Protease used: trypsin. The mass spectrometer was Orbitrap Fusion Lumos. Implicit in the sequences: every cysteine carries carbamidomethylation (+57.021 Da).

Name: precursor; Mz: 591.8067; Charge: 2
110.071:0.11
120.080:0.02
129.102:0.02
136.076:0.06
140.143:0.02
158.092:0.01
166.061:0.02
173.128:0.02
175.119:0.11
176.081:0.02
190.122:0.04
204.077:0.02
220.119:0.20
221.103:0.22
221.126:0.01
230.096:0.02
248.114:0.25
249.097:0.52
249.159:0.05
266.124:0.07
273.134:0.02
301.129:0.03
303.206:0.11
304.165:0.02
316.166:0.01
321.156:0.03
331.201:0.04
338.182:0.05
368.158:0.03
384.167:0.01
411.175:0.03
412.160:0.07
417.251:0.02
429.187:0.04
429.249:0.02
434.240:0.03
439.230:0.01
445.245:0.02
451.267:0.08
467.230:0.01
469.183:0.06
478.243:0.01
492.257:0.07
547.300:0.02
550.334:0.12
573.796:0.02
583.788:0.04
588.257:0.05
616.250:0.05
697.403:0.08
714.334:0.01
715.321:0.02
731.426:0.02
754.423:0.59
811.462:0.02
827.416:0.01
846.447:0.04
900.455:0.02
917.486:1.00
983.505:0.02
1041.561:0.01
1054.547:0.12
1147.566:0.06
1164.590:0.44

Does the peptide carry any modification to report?
No, there is none to report.

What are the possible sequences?
QHYGFVLYR - 99%

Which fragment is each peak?
imm H: 110.071
imm F: 120.080
imm Y: 136.076
y1-NH3: 158.092
y1: 175.119
b2-H2O: 248.114
b2-NH3: 249.097
b2: 266.124
internal-HY-CO: 273.134
internal-HY: 301.129
internal-GFV: 304.165
y2-NH3: 321.156
y2: 338.182
internal-YGF: 368.158
b3-H2O: 411.175
b3-NH3: 412.160
internal-GFVL: 417.251
b3: 429.187
y3-NH3: 434.240
y3: 451.267
internal-YGFV: 467.230
b4-NH3: 469.183
y4: 550.334
b5-NH3: 616.250
y5: 697.403
b6-H2O: 714.334
b6-NH3: 715.321
y6: 754.423
b7-H2O: 827.416
y7-NH3: 900.455
y7: 917.486
y8: 1054.547

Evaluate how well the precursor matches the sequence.
Theoretical m/z 591.8064; mass error +0.6 ppm.